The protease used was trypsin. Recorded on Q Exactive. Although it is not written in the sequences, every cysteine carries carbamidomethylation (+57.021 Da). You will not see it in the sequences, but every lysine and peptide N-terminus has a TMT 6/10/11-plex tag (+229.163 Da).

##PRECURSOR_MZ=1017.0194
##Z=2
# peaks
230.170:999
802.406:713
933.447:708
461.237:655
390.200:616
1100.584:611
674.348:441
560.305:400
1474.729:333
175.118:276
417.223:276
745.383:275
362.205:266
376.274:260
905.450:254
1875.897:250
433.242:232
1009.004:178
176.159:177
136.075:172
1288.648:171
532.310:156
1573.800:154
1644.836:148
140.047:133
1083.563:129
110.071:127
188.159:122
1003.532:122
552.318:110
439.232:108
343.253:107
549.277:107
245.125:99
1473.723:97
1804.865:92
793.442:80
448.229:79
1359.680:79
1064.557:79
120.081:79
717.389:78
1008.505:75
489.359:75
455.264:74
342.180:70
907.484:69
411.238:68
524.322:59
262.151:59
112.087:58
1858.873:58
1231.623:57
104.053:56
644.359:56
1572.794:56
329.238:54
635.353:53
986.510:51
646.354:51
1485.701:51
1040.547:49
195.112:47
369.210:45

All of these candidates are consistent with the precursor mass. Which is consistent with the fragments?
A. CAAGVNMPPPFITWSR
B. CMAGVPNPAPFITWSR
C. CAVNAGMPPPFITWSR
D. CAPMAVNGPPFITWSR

Option C.

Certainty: very high
Matched peaks: immonium M = 104.053 | immonium R-NH3 = 112.087 | immonium F = 120.081 | y1 = 175.118 | int PP = 195.112 | tag ion = 230.170 | y2-NH3 = 245.125 | y2 = 262.151 | int PPF = 342.180 | a1 = 362.205 | b1 = 390.200 | a2 = 433.242 | int PPPF = 439.232 | y3 = 448.229 | int PPFI = 455.264 | b2 = 461.237 | a3 = 532.310 | y4 = 549.277 | int PPPFI = 552.318 | b3 = 560.305 | a4 = 646.354 | b4 = 674.348 | a5 = 717.389 | b5 = 745.383 | b6 = 802.406 | a7 = 905.450 | b7 = 933.447 | y8-NH3 = 986.510 | y8 = 1003.532 | p-NH3²⁺ = 1008.505 | p-NH3²⁺ M+1 = 1009.004 | y9-NH3 = 1083.563 | y9 = 1100.584 | y10 = 1231.623 | y11 = 1288.648 | y12 = 1359.680 | y13 = 1473.723 | y14 = 1572.794